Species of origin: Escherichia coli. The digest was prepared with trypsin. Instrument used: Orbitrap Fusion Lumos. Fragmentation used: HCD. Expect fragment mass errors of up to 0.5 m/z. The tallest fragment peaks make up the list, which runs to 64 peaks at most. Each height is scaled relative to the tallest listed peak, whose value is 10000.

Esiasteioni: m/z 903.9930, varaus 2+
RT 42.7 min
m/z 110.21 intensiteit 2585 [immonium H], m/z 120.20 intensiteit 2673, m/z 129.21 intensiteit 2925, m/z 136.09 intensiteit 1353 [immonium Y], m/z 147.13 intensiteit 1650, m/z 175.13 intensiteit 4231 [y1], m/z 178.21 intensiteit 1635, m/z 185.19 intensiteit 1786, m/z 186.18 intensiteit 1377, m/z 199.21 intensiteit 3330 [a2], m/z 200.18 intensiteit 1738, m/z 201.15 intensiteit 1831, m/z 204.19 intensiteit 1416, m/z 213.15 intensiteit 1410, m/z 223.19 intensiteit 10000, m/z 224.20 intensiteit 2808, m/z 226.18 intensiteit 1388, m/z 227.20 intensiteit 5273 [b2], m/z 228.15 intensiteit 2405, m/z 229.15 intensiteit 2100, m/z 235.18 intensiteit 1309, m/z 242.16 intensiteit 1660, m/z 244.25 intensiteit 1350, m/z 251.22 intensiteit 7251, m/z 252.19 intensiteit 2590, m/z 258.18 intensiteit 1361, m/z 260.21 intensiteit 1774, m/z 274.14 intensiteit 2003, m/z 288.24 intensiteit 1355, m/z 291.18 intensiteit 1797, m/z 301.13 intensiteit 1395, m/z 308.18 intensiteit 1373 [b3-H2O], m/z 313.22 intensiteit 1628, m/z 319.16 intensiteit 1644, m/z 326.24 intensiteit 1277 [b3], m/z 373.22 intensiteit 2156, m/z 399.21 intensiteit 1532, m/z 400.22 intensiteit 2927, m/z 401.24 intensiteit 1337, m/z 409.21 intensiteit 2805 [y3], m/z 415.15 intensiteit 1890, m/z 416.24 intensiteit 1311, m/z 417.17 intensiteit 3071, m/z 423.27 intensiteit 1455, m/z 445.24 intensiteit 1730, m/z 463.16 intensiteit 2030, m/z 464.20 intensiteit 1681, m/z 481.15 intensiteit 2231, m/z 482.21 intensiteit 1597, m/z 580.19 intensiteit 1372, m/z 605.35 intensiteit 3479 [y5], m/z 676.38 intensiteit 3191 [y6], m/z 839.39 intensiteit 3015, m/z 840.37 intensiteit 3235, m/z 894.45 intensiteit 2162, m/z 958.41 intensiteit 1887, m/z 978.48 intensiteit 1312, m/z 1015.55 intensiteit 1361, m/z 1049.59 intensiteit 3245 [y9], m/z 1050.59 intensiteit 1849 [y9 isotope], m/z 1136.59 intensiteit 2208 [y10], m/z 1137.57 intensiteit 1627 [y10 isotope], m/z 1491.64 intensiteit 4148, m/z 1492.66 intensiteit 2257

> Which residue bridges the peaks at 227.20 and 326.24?
The spacing comes out at 99.04. That corresponds to valine (V), residue mass 99.07.

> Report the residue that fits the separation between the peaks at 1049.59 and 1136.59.
Gap of 87.00 observed, consistent with residue mass 87.03 for serine (S).

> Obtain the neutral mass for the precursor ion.
Using (m/z − 1.00728) × 2, the mass is 1805.971 Da.

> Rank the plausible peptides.
LLVETDSPYLAPVPHR
Estimated probability: 0.99

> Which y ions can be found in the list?
y1, y3, y5, y6, y9 and y10.

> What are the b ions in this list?
b2 and b3.

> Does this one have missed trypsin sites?
No, none.